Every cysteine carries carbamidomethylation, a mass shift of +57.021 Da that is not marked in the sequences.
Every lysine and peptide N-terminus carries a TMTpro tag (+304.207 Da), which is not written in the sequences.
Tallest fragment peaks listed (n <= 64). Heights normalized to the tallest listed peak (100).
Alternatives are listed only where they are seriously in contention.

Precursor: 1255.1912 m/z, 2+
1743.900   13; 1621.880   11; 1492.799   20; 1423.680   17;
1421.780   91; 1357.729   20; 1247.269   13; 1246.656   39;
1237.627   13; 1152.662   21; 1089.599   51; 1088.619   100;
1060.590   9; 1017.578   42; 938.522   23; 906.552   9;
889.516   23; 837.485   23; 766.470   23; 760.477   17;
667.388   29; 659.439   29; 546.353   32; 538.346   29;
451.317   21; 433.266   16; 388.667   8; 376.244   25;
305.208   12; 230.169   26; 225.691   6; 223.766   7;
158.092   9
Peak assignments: {"y(1) +K": 451.317, "y(2) +S": 538.346, "y(3) +E": 667.388, "y(4) +V": 766.470, "y(5) +A": 837.485, "y(6) +T": 938.522, "y(8) +TL": 1152.662, "y(11) +PGD": 1421.780, "y(12) +A": 1492.799, "b(1) +A": 376.244, "b(2) +G": 433.266, "b(3) +L": 546.353, "b(4) +L": 659.439, "b(5) +T": 760.477, "b(6) +E": 889.516, "b(7) +Q": 1017.578, "b(8) +A": 1088.619, "b(11) +PGD": 1357.729, "b(15)": 1743.900, "p-NH3(2+)": 1246.656, "intact tag": 305.208}
Call: AGLLTEQAPGDTLTAVESK
Match probability: 99%
Calculated monoisotopic mass: 2508.3932 Da; Error: -10.1 ppm; Share of listed intensity explained: 78%; Cleavages seen: 15 of 18; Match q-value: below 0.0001; Neutral mass: 2508.368 Da

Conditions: Species listed for the study: Homo sapiens and Bos taurus. Sample conditions: strain: Expi293; material: cell line tryptic peptides; treatment: Tris quench. Enzyme used for proteolysis: trypsin. MS instrument: Orbitrap Ascend | fragmentation: HCD.